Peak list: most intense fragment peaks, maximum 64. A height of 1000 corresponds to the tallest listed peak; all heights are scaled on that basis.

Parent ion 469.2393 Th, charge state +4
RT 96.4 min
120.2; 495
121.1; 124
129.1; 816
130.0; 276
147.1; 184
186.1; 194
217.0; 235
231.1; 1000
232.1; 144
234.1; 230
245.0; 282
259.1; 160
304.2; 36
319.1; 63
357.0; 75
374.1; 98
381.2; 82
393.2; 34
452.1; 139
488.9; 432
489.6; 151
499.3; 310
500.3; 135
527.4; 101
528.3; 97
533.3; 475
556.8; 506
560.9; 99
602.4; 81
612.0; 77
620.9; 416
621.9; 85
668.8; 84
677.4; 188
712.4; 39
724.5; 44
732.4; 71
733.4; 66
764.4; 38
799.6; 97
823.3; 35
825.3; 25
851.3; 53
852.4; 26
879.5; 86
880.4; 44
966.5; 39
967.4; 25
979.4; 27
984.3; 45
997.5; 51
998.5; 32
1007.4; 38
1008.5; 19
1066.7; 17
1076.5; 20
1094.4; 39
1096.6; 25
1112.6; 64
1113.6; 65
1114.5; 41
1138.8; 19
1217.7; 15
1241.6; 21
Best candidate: EFDELKDALREFFSK
Confidence in the match: 99%
Other candidates: none found
Modified residues: none | Elemental formula: C86H128N20O27 | Intensity explained: 53% | Backbone bonds with an ion: 9 of 14 | Measured neutral mass: 1872.928 Da
Annotation:
120.2; 495 [imm. F]
121.1; 124 [unknown]
129.1; 816 [y1-H2O]
130.0; 276 [unknown]
147.1; 184 [y1]
186.1; 194 [unknown]
217.0; 235 [y2-NH3]
231.1; 1000 [unknown]
232.1; 144 [unknown]
234.1; 230 [y2]
245.0; 282 [unknown]
259.1; 160 [b2-H2O]
304.2; 36 [unknown]
319.1; 63 [unknown]
357.0; 75 [unknown]
374.1; 98 [b3-H2O]
381.2; 82 [y3]
393.2; 34 [unknown]
452.1; 139 [y11^3]
488.9; 432 [unknown]
489.6; 151 [unknown]
499.3; 310 [y8^2]
500.3; 135 [unknown]
527.4; 101 [y13-H2O^3]
528.3; 97 [unknown]
533.3; 475 [y13^3]
556.8; 506 [y9^2]
560.9; 99 [unknown]
602.4; 81 [unknown]
612.0; 77 [y10-H2O^2]
620.9; 416 [y10^2]
621.9; 85 [unknown]
668.8; 84 [unknown]
677.4; 188 [y11^2]
712.4; 39 [unknown]
724.5; 44 [unknown]
732.4; 71 [unknown]
733.4; 66 [unknown]
764.4; 38 [unknown]
799.6; 97 [y13^2]
823.3; 35 [unknown]
825.3; 25 [unknown]
851.3; 53 [unknown]
852.4; 26 [unknown]
879.5; 86 [unknown]
880.4; 44 [unknown]
966.5; 39 [unknown]
967.4; 25 [unknown]
979.4; 27 [y8-H2O]
984.3; 45 [unknown]
997.5; 51 [y8]
998.5; 32 [y8 M+1]
1007.4; 38 [unknown]
1008.5; 19 [unknown]
1066.7; 17 [unknown]
1076.5; 20 [unknown]
1094.4; 39 [unknown]
1096.6; 25 [unknown]
1112.6; 64 [y9]
1113.6; 65 [unknown]
1114.5; 41 [unknown]
1138.8; 19 [unknown]
1217.7; 15 [b10]
1241.6; 21 [unknown]

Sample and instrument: The analysed material came from Xenopus laevis. Experimental condition: material: egg extract; extract: biotinylated H3.3 N-terminal tail peptide pull-down, streptavidin beads. Proteins were cut into peptides with trypsin. The instrument in this experiment was Orbitrap Fusion; ions were fragmented by HCD. Fragments were measured at unit resolution, so match them within 0.5 m/z.